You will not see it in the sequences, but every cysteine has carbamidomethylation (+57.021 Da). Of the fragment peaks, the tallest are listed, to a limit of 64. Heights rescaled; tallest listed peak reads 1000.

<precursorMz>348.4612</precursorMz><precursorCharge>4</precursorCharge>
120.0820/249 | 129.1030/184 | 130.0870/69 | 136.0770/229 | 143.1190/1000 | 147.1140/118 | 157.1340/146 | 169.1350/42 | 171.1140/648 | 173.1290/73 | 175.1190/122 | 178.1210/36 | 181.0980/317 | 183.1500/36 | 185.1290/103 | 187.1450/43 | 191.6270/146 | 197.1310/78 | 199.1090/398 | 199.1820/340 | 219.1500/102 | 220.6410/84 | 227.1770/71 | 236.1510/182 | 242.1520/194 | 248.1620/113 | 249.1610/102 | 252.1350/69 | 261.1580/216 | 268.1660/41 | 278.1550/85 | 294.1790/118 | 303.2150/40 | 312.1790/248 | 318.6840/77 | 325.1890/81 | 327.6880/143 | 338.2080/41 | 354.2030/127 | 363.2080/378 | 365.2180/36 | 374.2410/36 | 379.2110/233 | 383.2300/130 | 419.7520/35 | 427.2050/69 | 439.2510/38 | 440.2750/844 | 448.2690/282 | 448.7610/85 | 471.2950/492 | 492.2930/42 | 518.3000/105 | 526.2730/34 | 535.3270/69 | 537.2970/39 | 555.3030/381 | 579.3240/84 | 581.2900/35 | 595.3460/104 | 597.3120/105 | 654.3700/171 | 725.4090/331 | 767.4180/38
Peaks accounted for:
143.12: a_2
171.11: b_2
175.12: y_1
312.18: y_2
318.68: y_5-H2O 2+
327.69: y_5 2+
354.20: y_6-H2O 2+
363.21: y_6 2+
379.21: internal QLH
383.23: internal TLPA
654.37: y_5
725.41: y_6
Putative peptide: IGITLPAATQLHR, probability 90%
Mods: none
Monoisotopic mass: 1389.8092 Da
Bonds covered: 5 of 12
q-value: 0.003
Residues the ladder does not order: I1-G2, I3-A7, T9-L11

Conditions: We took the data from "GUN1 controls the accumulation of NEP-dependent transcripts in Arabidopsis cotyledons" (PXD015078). Sample species: Arabidopsis thaliana. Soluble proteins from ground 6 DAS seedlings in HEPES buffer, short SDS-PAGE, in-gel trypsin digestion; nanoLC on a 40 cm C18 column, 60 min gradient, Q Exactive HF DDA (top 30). Conditions of this sample: strain: Col-0; genotype: wild type; material: seedlings (cotyledons); treatment: lincomycin; time: 6 days after sowing; extract: soluble protein fraction. The peptides come from proteins digested with trypsin.